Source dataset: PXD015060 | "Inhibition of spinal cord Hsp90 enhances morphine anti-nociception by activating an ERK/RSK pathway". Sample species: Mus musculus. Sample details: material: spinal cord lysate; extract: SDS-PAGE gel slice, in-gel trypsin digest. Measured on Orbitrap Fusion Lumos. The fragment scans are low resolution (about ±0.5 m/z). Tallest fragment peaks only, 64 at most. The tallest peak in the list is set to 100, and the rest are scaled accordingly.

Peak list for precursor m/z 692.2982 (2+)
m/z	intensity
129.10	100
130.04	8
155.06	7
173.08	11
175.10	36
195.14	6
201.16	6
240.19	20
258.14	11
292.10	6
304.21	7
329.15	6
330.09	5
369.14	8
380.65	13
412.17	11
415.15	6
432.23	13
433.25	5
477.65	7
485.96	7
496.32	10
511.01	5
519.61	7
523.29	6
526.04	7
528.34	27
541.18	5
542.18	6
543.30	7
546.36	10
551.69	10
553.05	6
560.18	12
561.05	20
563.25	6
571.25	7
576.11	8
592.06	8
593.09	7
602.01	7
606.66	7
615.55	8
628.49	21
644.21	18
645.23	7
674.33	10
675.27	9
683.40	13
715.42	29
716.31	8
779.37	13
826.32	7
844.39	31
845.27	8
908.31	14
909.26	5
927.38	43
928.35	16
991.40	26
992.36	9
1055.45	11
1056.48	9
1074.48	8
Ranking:
1) AEKM(ox)EAM(ox)EQER [0.99]
Chemical formula: C53H90N16O23S2 | Calculated monoisotopic mass: 1382.5806 Da | Matched intensity: 23% | Taxon: Mus musculus | Neutral mass: 1382.582 Da
Interpreted peaks: a2 = 173.08 | y1 = 175.10 | b2 = 201.16 | y2 = 304.21 | b3 = 329.15 | b7^2+ = 412.17 | y3-NH3 = 415.15 | y3 = 432.23 | y8^2+ = 528.34 | y4-H2O = 543.30 | parent-H2O^2+ = 683.40 | y6 = 779.37 | y7 = 908.31 | y7 13C = 909.26 | y8 = 1055.45